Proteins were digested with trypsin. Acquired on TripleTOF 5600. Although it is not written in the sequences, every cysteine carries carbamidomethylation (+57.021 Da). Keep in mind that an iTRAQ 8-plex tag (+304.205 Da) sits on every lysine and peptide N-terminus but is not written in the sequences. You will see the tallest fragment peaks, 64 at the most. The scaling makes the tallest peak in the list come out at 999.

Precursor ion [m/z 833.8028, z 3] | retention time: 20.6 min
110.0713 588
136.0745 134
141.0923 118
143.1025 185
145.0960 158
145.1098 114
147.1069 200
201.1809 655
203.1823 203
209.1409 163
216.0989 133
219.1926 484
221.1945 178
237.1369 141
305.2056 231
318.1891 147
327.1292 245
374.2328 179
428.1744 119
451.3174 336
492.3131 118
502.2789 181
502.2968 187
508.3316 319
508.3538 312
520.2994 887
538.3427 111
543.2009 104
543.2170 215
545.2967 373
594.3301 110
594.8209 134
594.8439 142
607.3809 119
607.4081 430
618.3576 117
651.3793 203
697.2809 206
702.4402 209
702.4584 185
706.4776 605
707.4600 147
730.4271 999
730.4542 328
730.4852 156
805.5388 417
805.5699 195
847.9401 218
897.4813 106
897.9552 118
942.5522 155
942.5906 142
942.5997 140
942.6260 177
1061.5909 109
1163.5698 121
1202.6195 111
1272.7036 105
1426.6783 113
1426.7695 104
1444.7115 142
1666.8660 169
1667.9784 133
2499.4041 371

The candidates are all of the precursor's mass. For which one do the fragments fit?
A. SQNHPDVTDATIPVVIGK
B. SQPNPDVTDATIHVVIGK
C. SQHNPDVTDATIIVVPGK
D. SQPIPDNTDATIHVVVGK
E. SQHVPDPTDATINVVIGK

D
Matched b and y ions per candidate: 3 for A, 3 for B, 3 for C, 11 for D and 3 for E.

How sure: confident
Explained peaks: 110.07 [imm. H] | 327.13 [int PDN] | 428.17 [int PDNT] | 451.32 [y1] | 492.31 [a2] | 502.30 [b2-H2O] | 508.33 [y2] | 520.30 [b2] | 543.20 [int PDNTD] | 607.41 [y3] | 702.44 [a4] | 706.48 [y4] | 730.43 [b4] | 805.54 [y5] | 847.94 [b13++] | 897.48 [b14++] | 942.60 [y6] | 1444.71 [b11] | 2499.40 [parent]